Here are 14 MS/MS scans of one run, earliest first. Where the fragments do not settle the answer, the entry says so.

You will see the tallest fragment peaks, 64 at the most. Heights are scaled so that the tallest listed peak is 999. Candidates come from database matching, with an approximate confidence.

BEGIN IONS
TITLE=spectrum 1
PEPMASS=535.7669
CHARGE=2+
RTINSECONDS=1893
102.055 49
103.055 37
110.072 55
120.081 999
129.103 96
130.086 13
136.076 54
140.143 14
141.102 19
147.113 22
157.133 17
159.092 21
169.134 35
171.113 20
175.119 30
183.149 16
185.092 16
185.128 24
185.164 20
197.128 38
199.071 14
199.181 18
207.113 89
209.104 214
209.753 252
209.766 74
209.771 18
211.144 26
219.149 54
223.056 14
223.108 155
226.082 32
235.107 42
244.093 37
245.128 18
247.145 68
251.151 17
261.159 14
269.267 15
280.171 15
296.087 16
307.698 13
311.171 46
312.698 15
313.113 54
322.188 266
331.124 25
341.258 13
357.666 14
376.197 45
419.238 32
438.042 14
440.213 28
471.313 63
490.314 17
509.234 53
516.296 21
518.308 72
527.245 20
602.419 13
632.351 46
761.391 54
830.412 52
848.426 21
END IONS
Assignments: 223.108 [y2 +FG] | 209.104 [b2 +AH] | 322.188 [b3 +L] | 419.238 [b4 +P] | 518.308 [b5 +V] | 632.351 [b6 +N] | 761.391 [b7 +E] | 848.426 [b8 +S] | 830.412 [b8-H2O] | 490.314 [a5] | 169.134 [int(PV-CO)] | 183.149 [int(LP-CO)] | 197.128 [int(PV)] | 207.113 [int(SF-CO)] | 211.144 [int(LP)] | 226.082 [int(NE-H2O)] | 235.107 [int(SF)] | 244.093 [int(NE)] | 251.151 [int(HL)] | 311.171 [int(PVN)] | 313.113 [int(NES-H2O)] | 331.124 [int(NES)] | 440.213 [int(PVNE)] | 527.245 [int(PVNES)] | 102.055 [immonium E] | 110.072 [immonium H] | 120.081 [immonium F]
Best candidate: AHLPVNESFG
Match confidence: very high, 99%
Elemental formula: C48H71N13O15 | Theoretical neutral mass: 1069.5193 Da | Specificity: one end was not made by the enzyme | Order not shown by the fragments: A1-H2, F9-G10

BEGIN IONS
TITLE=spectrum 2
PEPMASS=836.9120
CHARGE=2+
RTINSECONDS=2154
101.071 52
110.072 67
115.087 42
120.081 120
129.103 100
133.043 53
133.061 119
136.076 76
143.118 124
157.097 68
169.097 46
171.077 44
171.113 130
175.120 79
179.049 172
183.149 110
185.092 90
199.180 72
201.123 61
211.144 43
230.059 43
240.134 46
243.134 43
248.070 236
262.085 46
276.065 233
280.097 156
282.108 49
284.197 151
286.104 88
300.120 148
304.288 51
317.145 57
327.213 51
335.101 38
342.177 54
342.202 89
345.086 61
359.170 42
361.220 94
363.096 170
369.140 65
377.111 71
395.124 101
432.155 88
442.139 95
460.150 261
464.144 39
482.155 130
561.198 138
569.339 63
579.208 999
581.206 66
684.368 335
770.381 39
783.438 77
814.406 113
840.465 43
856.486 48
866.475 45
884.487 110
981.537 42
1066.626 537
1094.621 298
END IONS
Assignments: 280.097 [y2 +C(cam)T] | 395.124 [y3 +D] | 482.155 [y4 +S] | 579.208 [y5 +P] | 171.113 [b2 +IG] | 327.213 [b3 +R] | 569.339 [b5 +IE] | 684.368 [b6 +D] | 783.438 [b7 +V] | 884.487 [b8 +T] | 981.537 [b9 +P] | 1094.621 [b10 +I] | 262.085 [y2-H2O] | 377.111 [y3-H2O] | 464.144 [y4-H2O] | 561.198 [y5-H2O] | 866.475 [b8-H2O] | 143.118 [a2] | 856.486 [a8] | 1066.626 [a10] | 282.108 [int(PSD-H2O)] | 300.120 [int(PSD)] | 345.086 [int(SDC(cam)-H2O)] | 363.096 [int(SDC(cam))] | 460.150 [int(PSDC(cam))] | 133.043 [immonium C(cam)]
Best candidate: IGRIEDVTPIPSDC(cam)T
Match confidence: very high, 99%
Elemental formula: C70H117N19O26S | Theoretical neutral mass: 1671.8138 Da | Specificity: one end was not made by the enzyme | Order not shown by the fragments: I1-G2, I4-E5, C14-T15

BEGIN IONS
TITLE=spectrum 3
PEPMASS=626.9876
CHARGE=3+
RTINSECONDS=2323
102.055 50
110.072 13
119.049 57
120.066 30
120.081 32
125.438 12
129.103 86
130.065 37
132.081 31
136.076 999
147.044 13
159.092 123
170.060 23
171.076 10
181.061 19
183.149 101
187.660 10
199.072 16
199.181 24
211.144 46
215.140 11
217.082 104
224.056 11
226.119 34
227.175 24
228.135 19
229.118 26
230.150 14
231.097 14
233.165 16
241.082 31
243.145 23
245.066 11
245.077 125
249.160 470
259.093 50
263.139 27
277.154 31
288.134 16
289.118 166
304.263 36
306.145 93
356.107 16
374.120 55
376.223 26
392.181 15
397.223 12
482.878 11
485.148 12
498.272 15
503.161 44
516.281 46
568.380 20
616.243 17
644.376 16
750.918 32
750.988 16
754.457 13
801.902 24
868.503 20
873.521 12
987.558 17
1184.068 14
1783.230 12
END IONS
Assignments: 120.066 [y1 +T] | 306.145 [y2 +W] | 516.281 [y4 +PI] | 644.376 [y5 +K] | 873.521 [y7 +KT] | 987.558 [y8 +N] | 801.902 [y13++] | 277.154 [b2 +YI] | 392.181 [b3 +D] | 102.055 [y1-H2O] | 288.134 [y2-H2O] | 498.272 [y4-H2O] | 249.160 [a2] | 183.149 [int(PI-CO)] | 211.144 [int(PI)] | 217.082 [int(DE-CO)] | 228.135 [int(LN)] | 229.118 [int(ID)] | 230.150 [int(KT)] | 231.097 [int(EE-CO)] | 241.082 [int(EE-H2O)] | 243.145 [int(NK)] | 245.077 [int(DE)] | 259.093 [int(EE)] | 356.107 [int(DEE-H2O)] | 374.120 [int(DEE)] | 397.223 [int(PIW)] | 503.161 [int(DEEE)] | 136.076 [immonium Y] | 159.092 [immonium W]
Best candidate: YIDEEELNKTKPIWT
Match confidence: very high, 98%
Elemental formula: C86H131N19O28 | Theoretical neutral mass: 1877.9411 Da | Specificity: one end was not made by the enzyme | Order not shown by the fragments: Y1-I2, E4-L7, K9-T10, P12-I13

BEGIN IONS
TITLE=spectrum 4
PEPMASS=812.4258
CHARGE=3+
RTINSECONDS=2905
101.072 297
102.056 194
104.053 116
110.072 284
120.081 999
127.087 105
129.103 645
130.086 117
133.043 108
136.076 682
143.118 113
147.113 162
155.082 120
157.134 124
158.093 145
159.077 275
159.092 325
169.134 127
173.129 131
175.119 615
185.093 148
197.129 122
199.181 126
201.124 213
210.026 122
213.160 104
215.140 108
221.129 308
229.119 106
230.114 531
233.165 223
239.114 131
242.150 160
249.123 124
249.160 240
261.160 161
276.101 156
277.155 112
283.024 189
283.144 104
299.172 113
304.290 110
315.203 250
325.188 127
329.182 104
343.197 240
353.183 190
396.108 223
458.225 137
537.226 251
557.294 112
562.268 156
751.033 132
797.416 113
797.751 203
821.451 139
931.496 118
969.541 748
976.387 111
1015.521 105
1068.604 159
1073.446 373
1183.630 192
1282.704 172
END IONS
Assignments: 175.119 [y1 +R] | 562.268 [y4 +NC(cam)I] | 1015.521 [y17++] | 249.123 [b2 +TF] | 931.496 [b8] | 158.093 [y1-NH3] | 221.129 [a2] | 299.172 [int(NLA)] | 102.056 [immonium E] | 120.081 [immonium F] | 133.043 [immonium C(cam)] | 159.092 [immonium W]
Best candidate: TFRNEGLLPFWRGNLANC(cam)IR via the M+1 peak
Match confidence: low, 60%

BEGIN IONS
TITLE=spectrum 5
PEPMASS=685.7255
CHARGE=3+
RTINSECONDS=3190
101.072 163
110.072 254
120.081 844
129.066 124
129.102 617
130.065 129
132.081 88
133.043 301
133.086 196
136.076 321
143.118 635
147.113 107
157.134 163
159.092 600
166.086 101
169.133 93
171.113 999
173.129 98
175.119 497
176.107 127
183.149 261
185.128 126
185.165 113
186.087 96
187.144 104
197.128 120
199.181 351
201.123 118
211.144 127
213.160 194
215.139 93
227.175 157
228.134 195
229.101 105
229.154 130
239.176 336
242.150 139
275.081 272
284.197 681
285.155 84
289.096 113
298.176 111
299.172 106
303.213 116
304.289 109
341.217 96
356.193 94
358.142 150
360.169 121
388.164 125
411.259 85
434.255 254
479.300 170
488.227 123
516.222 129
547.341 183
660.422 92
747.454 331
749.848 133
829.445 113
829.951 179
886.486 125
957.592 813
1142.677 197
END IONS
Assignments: 175.119 [y1 +R] | 303.213 [y2 +K] | 434.255 [y3 +M] | 547.341 [y4 +I] | 660.422 [y5 +L] | 747.454 [y6 +S] | 957.592 [y8 +PL] | 479.300 [y8++] | 1142.677 [y10 +GQ] | 829.445 [y16++] | 171.113 [b2 +VA] | 284.197 [b3 +I] | 143.118 [a2] | 228.134 [int(GGL)] | 242.150 [int(LGA)] | 275.081 [int(C(cam)GG)] | 285.155 [int(GGLG)] | 289.096 [int(GAC(cam))] | 298.176 [int(PLS)] | 299.172 [int(LGQ)] | 356.193 [int(GLGQ)] | 388.164 [int(C(cam)GGL)] | 411.259 [int(PLSL)] | 101.072 [immonium Q] | 133.043 [immonium C(cam)] | 829.951 [y16++ iso1]
Best candidate: VAILGAC(cam)GGLGQPLSLIMKR via the M+1 peak
Match confidence: very high, 99%
Elemental formula: C90H160N26O24S2 | Theoretical neutral mass: 2053.1540 Da | Order not shown by the fragments: V1-A2, G5-L10, G11-Q12, P13-L14

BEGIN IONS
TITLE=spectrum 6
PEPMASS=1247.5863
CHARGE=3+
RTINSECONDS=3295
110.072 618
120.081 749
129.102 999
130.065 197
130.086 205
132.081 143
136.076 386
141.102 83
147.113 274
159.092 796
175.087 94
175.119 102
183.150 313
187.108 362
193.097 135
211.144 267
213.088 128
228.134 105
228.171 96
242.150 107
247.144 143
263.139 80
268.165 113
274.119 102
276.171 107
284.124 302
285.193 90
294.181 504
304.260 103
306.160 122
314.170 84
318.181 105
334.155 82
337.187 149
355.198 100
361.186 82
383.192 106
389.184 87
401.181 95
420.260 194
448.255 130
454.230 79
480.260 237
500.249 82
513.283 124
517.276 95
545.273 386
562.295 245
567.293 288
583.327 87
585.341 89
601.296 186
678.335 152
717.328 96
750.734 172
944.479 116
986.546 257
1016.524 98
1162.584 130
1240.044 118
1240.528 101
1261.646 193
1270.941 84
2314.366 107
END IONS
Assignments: 147.113 [y1 +K] | 294.181 [y2 +F] | 480.260 [y3 +W] | 567.293 [y4 +S] | 1240.044 [y21++] | 228.171 [b2 +KV] | 285.193 [b3 +G] | 448.255 [b4 +Y] | 562.295 [b5 +N] | 944.479 [b9] | 1162.584 [b11 +AF] | 1261.646 [b12 +V] | 129.102 [y1-H2O] | 130.086 [y1-NH3] | 276.171 [y2-H2O] | 211.144 [b2-NH3] | 268.165 [b3-NH3] | 545.273 [b5-NH3] | 420.260 [a4] | 213.088 [int(PD)] | 242.150 [int(AVA)] | 247.144 [int(FV)] | 274.119 [int(SW)] | 284.124 [int(PDA)] | 306.160 [int(WF-CO)] | 318.181 [int(VAF)] | 334.155 [int(WF)] | 355.198 [int(PISG)] | 383.192 [int(PDAV)] | 454.230 [int(PDAVA)] | 601.296 [int(PDAVAF)] | 678.335 [int(PISGWH)] | 110.072 [immonium H] | 120.081 [immonium F] | 136.076 [immonium Y] | 159.092 [immonium W]
Best candidate: KVGYNPDAVAFVPISGWHGDNMIEESNNMSWFK via the M+1 peak
Match confidence: high, 90%
Elemental formula: C169H243N43O50S2 | Theoretical neutral mass: 3738.7235 Da | Order not shown by the fragments: K1-V2, P6-V9, A10-F11, P13-M29

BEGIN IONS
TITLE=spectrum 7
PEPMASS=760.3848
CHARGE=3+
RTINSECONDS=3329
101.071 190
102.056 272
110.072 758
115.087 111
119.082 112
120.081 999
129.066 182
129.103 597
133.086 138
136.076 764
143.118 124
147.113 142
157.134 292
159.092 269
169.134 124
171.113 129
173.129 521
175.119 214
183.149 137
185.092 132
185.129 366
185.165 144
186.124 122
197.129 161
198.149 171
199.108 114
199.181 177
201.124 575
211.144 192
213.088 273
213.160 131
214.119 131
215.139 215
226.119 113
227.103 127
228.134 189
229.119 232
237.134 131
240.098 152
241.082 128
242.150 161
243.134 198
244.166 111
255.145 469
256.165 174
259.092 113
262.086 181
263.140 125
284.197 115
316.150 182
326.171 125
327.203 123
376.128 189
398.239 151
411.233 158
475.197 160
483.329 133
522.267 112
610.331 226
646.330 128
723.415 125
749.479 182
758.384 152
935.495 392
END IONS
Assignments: 255.145 [y2 +HV] | 411.233 [y4 +GV] | 610.331 [y6 +AQ] | 723.415 [y7 +I] | 935.495 [y9 +PD] | 262.086 [b2 +TC(cam)] | 376.128 [b3 +N] | 475.197 [b4 +V] | 758.384 [b7 +LVA] | 237.134 [y2-H2O] | 522.267 [y5-NH3] | 284.197 [int(LVA)] | 326.171 [int(PDI)] | 327.203 [int(NVL)] | 101.071 [immonium Q] | 102.056 [immonium E] | 110.072 [immonium H]
Best candidate: TC(cam)NVLVALEEQSPDIAQGVHV
Match confidence: high, 90%
Elemental formula: C97H159N27O34S | Theoretical neutral mass: 2278.1263 Da | Specificity: one end was not made by the enzyme | Order not shown by the fragments: T1-C2, L5-A7, L8-S12, P13-D14, A16-Q17, G18-V19, H20-V21

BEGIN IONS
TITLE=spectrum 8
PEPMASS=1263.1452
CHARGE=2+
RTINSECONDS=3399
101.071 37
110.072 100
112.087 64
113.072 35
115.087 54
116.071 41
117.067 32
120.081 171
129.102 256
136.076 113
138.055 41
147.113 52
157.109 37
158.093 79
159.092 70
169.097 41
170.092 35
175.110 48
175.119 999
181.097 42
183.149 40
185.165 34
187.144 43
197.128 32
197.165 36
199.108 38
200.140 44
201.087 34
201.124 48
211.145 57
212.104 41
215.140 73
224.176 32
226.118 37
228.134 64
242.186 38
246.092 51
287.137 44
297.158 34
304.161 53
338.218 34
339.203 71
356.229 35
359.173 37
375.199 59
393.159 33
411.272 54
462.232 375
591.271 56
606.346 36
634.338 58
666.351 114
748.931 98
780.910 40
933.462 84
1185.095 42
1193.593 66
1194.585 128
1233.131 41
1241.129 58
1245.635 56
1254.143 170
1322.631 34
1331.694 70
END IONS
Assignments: 175.119 [y1 +R] | 304.161 [y2 +E] | 375.199 [y3 +A] | 462.232 [y4 +S] | 591.271 [y5 +E] | 933.462 [y8 +TQL] | 1331.694 [y11 +ELR] | 666.351 [y11++] | 242.186 [b2 +KL] | 356.229 [b3 +N] | 634.338 [b5 +MF] | 1193.593 [b10] | 1322.631 [b11 +E] | 157.109 [y1-H2O] | 158.093 [y1-NH3] | 287.137 [y2-NH3] | 224.176 [b2-H2O] | 338.218 [b3-H2O] | 339.203 [b3-NH3] | 606.346 [a5] | 200.140 [int(LN-CO)] | 201.087 [int(AE)] | 228.134 [int(LN)] | 246.092 [int(NM)] | 359.173 [int(LNM)] | 393.159 [int(NMF)] | 101.071 [immonium Q] | 112.087 [immonium R-NH3] | 120.081 [immonium F]
Best candidate: KLNMFTTELDELRTQLESAER via the M+1 peak
Match confidence: very high, 99%
Elemental formula: C107H178N30O38S | Theoretical neutral mass: 2523.2639 Da | Order not shown by the fragments: K1-L2, M4-F5, T6-D10, L12-R13, T14-L16

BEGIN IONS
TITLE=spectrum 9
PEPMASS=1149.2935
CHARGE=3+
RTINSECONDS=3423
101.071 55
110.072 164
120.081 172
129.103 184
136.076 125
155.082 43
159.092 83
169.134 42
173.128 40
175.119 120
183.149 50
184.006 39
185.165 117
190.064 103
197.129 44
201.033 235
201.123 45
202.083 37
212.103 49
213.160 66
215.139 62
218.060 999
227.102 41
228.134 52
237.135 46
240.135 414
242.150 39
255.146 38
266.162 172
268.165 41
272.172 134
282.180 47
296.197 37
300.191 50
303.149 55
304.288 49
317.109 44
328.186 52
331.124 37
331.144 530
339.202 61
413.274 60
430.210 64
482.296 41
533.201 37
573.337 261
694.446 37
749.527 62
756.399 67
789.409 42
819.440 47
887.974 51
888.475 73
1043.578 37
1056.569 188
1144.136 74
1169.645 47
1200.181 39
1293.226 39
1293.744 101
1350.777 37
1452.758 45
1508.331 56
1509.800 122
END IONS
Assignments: 175.119 [y1 +R] | 272.172 [y2 +P] | 573.337 [y5 +TTV] | 789.409 [y7 +TD] | 1056.569 [y10 +PGL] | 1169.645 [y11 +I] | 1452.758 [y14 +PGE] | 1509.800 [y15 +G] | 819.440 [y16++ +K] | 887.974 [y17++ +H] | 1043.578 [y20++ +VIV] | 1200.181 [y23++ +LSL] | 1293.226 [y25++ +SV] | 218.060 [b2 +GC(cam)] | 331.144 [b3 +I] | 430.210 [b4 +V] | 255.146 [y2-NH3] | 228.134 [y4-NH3++] | 190.064 [a2] | 303.149 [a3] | 155.082 [int(GP)] | 169.134 [int(VP-CO)] | 173.128 [int(LS-CO)] | 185.165 [int(IV-CO)] | 197.129 [int(VP)] | 201.123 [int(LS)] | 202.083 [int(SN)] | 212.103 [int(GPG)] | 213.160 [int(IV)] | 215.139 [int(LT)] | 237.135 [int(VH)] | 266.162 [int(HK)] | 268.165 [int(IPG)] | 282.180 [int(LSV-H2O)] | 300.191 [int(LSV)] | 317.109 [int(DSN)] | 328.186 [int(IVD)] | 413.274 [int(LSVL)] | 110.072 [immonium H] | 888.475 [y17++ iso1]
Best candidate: GC(cam)IVDSNLSVLSLVIVHKGPGEIPGLTDTTVPR via the M+2 peak
Match confidence: very high, 98%
Elemental formula: C151H255N41O48S | Theoretical neutral mass: 3442.8494 Da | Order not shown by the fragments: G1-C2, D5-L8, S9-V10, L11-L13, V14-V16, P20-E22, P24-L26, T27-D28, T29-V31

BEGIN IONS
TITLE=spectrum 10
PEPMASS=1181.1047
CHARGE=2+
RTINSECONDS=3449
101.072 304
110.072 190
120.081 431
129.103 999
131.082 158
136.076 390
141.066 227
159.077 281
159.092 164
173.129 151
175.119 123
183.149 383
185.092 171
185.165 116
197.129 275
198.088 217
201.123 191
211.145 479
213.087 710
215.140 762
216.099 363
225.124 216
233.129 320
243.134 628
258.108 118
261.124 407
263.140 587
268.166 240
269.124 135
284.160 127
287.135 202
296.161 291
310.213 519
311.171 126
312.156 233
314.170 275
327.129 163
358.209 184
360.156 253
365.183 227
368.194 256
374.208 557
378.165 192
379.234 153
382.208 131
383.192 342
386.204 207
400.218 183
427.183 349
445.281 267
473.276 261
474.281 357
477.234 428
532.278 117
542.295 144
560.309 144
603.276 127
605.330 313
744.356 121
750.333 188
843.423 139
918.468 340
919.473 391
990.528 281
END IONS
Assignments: 477.234 [y4] | 605.330 [y5 +K] | 990.528 [y10] | 243.134 [b2 +EL] | 314.170 [b3 +A] | 225.124 [b2-H2O] | 296.161 [b3-H2O] | 383.192 [b4-H2O] | 215.140 [a2] | 198.088 [int(GAS-H2O)] | 216.099 [int(GAS)] | 269.124 [int(ASQ-H2O)] | 287.135 [int(ASQ)] | 312.156 [int(PDV)] | 360.156 [int(PDF)] | 400.218 [int(LASQ)] | 427.183 [int(PDVD)] | 101.072 [immonium Q] | 120.081 [immonium F]
Best candidate: ELASQPDVDGFLVGGASLKPDFV
Match confidence: low, 60%

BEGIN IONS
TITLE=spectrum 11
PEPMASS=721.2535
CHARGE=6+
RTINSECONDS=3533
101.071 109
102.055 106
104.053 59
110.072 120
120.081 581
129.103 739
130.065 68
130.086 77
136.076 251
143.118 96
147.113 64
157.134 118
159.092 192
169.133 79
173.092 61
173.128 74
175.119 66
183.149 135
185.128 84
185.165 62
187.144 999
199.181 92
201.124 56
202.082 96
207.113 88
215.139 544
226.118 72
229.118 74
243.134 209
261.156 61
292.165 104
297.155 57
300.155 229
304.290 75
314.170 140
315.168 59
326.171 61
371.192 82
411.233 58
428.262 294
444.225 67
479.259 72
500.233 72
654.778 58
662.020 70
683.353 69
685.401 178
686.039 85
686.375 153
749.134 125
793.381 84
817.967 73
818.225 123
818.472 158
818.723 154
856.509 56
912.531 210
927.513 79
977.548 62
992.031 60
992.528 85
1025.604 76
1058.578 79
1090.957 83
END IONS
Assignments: 175.119 [y1 +R] | 428.262 [y4 +PVG] | 685.401 [y7 +GTV] | 912.531 [y10 +GGI] | 1025.604 [y11 +I] | 215.139 [b2 +TL] | 818.472 [b22+++] | 411.233 [y4-NH3] | 187.144 [a2] | 300.155 [int(ALD)] | 314.170 [int(IEA)] | 371.192 [int(ALDA)] | 101.071 [immonium Q] | 102.055 [immonium E] | 136.076 [immonium Y]
Best candidate: TLIEALDAIIPPERPTDKPLRLPLQDVYKIGGIGTVPVGR via the M+1 peak
Match confidence: low, 60%

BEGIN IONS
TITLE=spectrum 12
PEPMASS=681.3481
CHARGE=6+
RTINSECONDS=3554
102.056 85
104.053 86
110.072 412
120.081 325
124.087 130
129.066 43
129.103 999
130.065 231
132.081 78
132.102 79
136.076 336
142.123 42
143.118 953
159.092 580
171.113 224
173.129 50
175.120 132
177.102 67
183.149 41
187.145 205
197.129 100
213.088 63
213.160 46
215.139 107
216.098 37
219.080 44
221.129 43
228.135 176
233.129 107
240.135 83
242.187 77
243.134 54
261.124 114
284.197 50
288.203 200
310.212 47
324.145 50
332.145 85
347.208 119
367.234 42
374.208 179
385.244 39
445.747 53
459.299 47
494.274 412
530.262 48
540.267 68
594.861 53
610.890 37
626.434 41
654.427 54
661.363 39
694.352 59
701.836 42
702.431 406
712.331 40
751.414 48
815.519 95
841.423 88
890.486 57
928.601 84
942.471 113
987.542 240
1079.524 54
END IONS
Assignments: 175.120 [y1 +R] | 288.203 [y2 +L] | 694.352 [y5 +YNE] | 841.423 [y6 +F] | 942.471 [y7 +T] | 1079.524 [y8 +H] | 540.267 [y8++] | 701.836 [y10++ +WH] | 171.113 [b2 +GI] | 284.197 [b3 +L] | 385.244 [b4 +T] | 367.234 [b4-H2O] | 143.118 [a2] | 187.145 [int(LT-CO)] | 197.129 [int(LT-H2O)] | 213.160 [int(IV)] | 215.139 [int(LT)] | 216.098 [int(TN)] | 233.129 [int(YP-CO)] | 242.187 [int(LK)] | 243.134 [int(IE)] | 261.124 [int(YP)] | 324.145 [int(WH)] | 374.208 [int(YPI)] | 102.056 [immonium E] | 104.053 [immonium M] | 110.072 [immonium H] | 120.081 [immonium F] | 136.076 [immonium Y] | 159.092 [immonium W]
Best candidate: GILTLKYPIEHGIVTNWDDMEK(me)IWHHTFYNELR
Match confidence: very low, 10%
Other candidates: GILTLKYPIE(me)HGIVTNWDDMEKIWHHTFYNELR [very low, 10%]; GILTLKYPIEHGIVTNWDDME(me)KIWHHTFYNELR [very low, 10%]; GILTLK(me)YPIEHGIVTNWDDMEKIWHHTFYNELR [very low, 5%]
The doubt is over which residue is modified.

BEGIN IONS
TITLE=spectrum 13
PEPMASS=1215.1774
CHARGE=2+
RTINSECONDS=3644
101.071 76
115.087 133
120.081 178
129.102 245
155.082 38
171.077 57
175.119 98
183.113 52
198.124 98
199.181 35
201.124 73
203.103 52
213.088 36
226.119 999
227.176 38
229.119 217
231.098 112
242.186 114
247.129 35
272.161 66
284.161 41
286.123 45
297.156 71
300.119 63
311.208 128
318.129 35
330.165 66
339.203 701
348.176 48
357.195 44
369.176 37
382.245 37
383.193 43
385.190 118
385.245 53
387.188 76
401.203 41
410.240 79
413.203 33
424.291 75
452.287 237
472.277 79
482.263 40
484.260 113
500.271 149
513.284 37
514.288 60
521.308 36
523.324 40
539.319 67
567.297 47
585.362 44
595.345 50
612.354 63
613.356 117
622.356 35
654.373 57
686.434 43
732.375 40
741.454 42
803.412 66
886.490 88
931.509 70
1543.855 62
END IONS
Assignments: 247.129 [y2 +EV] | 348.176 [y3 +T] | 886.490 [y8] | 229.119 [b2 +VE] | 330.165 [b3 +T] | 387.188 [b4 +G] | 500.271 [b5 +I] | 613.356 [b6 +L] | 741.454 [b7 +K] | 1543.855 [b15] | 369.176 [b4-H2O] | 482.263 [b5-H2O] | 595.345 [b6-H2O] | 654.373 [b13-H2O++] | 201.124 [a2] | 472.277 [a5] | 585.362 [a6] | 272.161 [int(TGI)] | 286.123 [int(PGM)] | 297.156 [int(APQ)] | 300.119 [int(STE-H2O)] | 318.129 [int(STE)] | 339.203 [int(PQI)] | 385.190 [int(PGMV)] | 385.245 [int(TGIL)] | 401.203 [int(ETGI)] | 410.240 [int(APQI)] | 452.287 [int(PQIL)] | 484.260 [int(PGMVV)] | 539.319 [int(PQILS)] | 101.071 [immonium Q] | 120.081 [immonium F]
Best candidate: VETGILKPGMVVTFAPQILSTEV
Match confidence: high, 90%
Elemental formula: C111H185N25O33S | Theoretical neutral mass: 2428.3287 Da | Specificity: one end was not made by the enzyme | Order not shown by the fragments: V1-E2, P8-A15, P16-S20, E22-V23

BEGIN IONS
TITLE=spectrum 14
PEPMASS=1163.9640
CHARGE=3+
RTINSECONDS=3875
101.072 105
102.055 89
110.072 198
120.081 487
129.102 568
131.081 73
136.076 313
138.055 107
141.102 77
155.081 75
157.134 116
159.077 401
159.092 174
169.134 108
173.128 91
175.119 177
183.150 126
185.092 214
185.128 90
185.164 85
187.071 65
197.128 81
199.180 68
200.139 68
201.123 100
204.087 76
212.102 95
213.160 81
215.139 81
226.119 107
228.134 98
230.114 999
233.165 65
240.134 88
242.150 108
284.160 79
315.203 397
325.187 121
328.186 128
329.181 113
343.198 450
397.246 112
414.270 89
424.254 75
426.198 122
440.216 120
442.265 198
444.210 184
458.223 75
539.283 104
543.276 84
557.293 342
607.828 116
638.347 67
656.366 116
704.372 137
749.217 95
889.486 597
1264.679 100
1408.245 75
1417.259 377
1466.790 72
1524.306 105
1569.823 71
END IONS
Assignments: 175.119 [y1 +R] | 704.372 [y7] | 889.486 [y9 +GK] | 607.828 [y12++ +PID] | 1569.823 [y16] | 1417.259 [y28++] | 1466.790 [y29++ +V] | 1524.306 [y30++ +D] | 159.077 [b2 +TG] | 230.114 [b3 +A] | 343.198 [b4 +I] | 442.265 [b5 +V] | 557.293 [b6 +D] | 656.366 [b7 +V] | 1408.245 [y28-H2O++] | 212.102 [b3-H2O] | 325.187 [b4-H2O] | 424.254 [b5-H2O] | 539.283 [b6-H2O] | 638.347 [b7-H2O] | 131.081 [a2] | 315.203 [a4] | 414.270 [a5] | 157.134 [int(AI-CO)] | 169.134 [int(VP-CO)] | 185.128 [int(AI)] | 185.164 [int(IV-CO)] | 187.071 [int(GE)] | 197.128 [int(VP)] | 200.139 [int(IN-CO)] | 213.160 [int(IV)] | 228.134 [int(IN)] | 242.150 [int(GAI)] | 328.186 [int(IVD)] | 440.216 [int(NPID)] | 102.055 [immonium E]
Best candidate: TGAIVDVPVGEELLGRVVDALGNPIDGKGAINSSR via the M+1 peak
Match confidence: high, 90%
Elemental formula: C150H254N44O51 | Theoretical neutral mass: 3487.8635 Da | Order not shown by the fragments: T1-G2, P8-D19, A20-N23, P24-D26, G27-K28, G29-S34

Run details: Organism of origin: Macrostomum lignano. The sample: strain: DV1. Enzymatic digestion was performed using trypsin. Instrument = Q Exactive; fragmentation = HCD.